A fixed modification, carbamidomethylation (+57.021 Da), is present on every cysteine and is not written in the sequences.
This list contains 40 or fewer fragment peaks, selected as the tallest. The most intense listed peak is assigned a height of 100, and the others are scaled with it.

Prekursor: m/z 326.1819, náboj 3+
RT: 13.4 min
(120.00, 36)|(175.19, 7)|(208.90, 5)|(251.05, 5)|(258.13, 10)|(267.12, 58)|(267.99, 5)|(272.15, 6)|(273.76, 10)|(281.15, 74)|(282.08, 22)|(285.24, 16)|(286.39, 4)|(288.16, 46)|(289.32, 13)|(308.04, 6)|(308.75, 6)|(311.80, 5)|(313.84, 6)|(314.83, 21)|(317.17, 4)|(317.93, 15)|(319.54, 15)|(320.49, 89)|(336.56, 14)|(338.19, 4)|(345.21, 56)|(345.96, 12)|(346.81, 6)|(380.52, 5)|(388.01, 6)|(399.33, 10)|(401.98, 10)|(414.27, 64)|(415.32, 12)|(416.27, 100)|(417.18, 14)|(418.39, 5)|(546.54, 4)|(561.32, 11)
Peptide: RQEFQIR
Confidence in the match: 0.95
Chemical formula: C42H69N15O12; Calculated monoisotopic mass: 975.5250 Da; Mass error: -1.2 ppm; Intensity explained: 67%; Backbone bonds with an ion: 5 of 6; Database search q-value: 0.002
Ions assigned:
  120.00 F immonium
  175.19 y(1)
  272.15 b(4)-H2O++
  281.15 b(4)++
  285.24 b(2)
  288.16 y(2)
  320.49 precursor-H2O+++
  345.21 b(5)++
  399.33 y(3)-NH3
  401.98 b(6)++ or y(6)-H2O++
  414.27 b(3)
  415.32 b(3) isotope
  416.27 y(3)
  417.18 y(3) isotope
  561.32 b(4)

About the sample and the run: Organism: Mus musculus. Sample conditions: material: brain cortex; time: embryonic day 18. The peptides result from digestion with trypsin. For these measurements the instrument was Orbitrap Exploris 480 and fragmentation was done by CID. The fragment scans are low resolution (about ±0.5 m/z).